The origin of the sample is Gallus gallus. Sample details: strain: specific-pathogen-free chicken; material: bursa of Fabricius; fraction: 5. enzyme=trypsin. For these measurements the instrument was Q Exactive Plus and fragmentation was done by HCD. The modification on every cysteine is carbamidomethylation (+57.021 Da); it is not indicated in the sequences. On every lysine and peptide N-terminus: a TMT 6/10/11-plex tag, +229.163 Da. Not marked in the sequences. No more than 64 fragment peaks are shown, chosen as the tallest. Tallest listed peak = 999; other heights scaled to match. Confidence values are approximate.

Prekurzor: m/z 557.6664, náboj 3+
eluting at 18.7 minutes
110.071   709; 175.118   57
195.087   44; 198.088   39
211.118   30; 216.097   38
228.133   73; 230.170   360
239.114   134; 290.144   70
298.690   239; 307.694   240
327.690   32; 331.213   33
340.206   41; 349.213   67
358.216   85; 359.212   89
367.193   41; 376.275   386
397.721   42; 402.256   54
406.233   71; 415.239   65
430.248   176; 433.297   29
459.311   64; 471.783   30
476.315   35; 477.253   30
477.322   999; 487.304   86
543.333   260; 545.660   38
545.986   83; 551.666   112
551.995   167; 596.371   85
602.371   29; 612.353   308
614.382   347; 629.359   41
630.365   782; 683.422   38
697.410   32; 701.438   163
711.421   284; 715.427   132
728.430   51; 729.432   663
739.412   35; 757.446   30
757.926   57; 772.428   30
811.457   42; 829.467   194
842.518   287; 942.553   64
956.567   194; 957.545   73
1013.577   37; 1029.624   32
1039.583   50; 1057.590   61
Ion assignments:
y1: 376.275
y2: 477.322
y3: 614.382
y3²⁺: 307.694
y4: 715.427
y4²⁺: 358.216
y5: 829.467
y5²⁺: 415.239
y6: 942.553
y6²⁺: 471.783
b1: 359.212
b2: 430.248
b3: 543.333
b4: 630.365
b5: 729.432
b6: 842.518
b7: 956.567
y2-H2O: 459.311
y3-H2O: 596.371
y3-H2O²⁺: 298.690
y4-H2O: 697.410
y4-H2O²⁺: 349.213
y5-H2O: 811.457
y5-H2O²⁺: 406.233
b4-H2O: 612.353
b5-H2O: 711.421
a1: 331.213
a2: 402.256
a4: 602.371
a5: 701.438
parent-H2O³⁺: 551.666
int. NT-H2O: 198.088
int. TH-CO: 211.118
int. NT: 216.097
int. IN: 228.133
int. TH: 239.114
imm H: 110.071
whole tag: 230.170
parent-H2O³⁺ iso1: 551.995
Ranking: {"EALSVINTHTK": 0.99}
Modified residues: only the fixed ones; Share of listed intensity explained: 87%; Cleavages seen: 10 of 10; Observed mass: 1669.977 Da; Residues whose order the peaks leave open: none